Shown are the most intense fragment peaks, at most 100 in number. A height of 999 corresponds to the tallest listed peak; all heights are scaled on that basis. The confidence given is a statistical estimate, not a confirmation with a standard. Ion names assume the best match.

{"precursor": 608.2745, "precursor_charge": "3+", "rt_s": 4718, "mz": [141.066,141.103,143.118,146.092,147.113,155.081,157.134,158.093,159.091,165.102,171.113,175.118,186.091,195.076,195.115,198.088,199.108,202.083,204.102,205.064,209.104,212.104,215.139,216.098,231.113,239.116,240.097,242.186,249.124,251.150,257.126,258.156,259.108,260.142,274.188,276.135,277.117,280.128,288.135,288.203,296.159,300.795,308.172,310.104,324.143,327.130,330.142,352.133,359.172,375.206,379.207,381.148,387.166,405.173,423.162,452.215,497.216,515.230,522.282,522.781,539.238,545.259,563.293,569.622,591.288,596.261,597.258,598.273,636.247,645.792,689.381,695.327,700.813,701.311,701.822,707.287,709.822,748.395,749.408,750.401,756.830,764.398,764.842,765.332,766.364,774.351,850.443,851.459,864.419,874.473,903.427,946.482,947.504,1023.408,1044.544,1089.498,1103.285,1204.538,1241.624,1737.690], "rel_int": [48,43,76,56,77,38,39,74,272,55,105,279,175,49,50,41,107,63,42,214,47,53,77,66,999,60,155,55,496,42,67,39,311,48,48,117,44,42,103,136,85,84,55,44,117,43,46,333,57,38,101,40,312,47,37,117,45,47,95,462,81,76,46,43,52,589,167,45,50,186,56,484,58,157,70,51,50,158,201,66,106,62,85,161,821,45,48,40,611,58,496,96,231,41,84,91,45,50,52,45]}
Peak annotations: y7 766.364, y5 596.261, y8 903.427, a2 249.124, y6 695.327, b3-H2O 387.166, b2-H2O 259.108, y1 175.118, imm(W) 159.091, y11^2 645.792, y13-NH3^2 765.332, y12-NH3^2 701.311, internal WH 324.143, y8^2 452.215, internal FQ 276.135, internal AV 171.113, y3 379.207, y9 1089.498, y13-H2O^2 764.842, y4 539.238, internal AV-CO 143.118, y9^2 545.259, y1-NH3 158.093, internal QQ 257.126, internal QS 216.098, internal SN 202.083, y12-H2O^2 700.813, internal HAV 308.172, y12^2 709.822, internal HA 209.104, b3 405.173, internal QSN 330.142, b2 277.117, internal QS-H2O 198.088
Candidate sequences:
1. EFQQSNWHAVGC(+57.02)GFR [99%]
Modifications: carbamidomethylation on C12
Molecular formula: C80H111N25O23S
Calculated mass: 1821.8005 Da
Measured neutral mass: 1821.802 Da

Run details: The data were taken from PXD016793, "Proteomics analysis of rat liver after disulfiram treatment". Species sampled: Rattus norvegicus. Sample conditions: strain: Sprague-Dawley; material: liver; treatment: none (standard diet alone); dose: 0 mg/kg body weight; medium: standard diet; time: 12 weeks. Proteolysis: trypsin. Data were collected with HCD fragmentation on Q Exactive.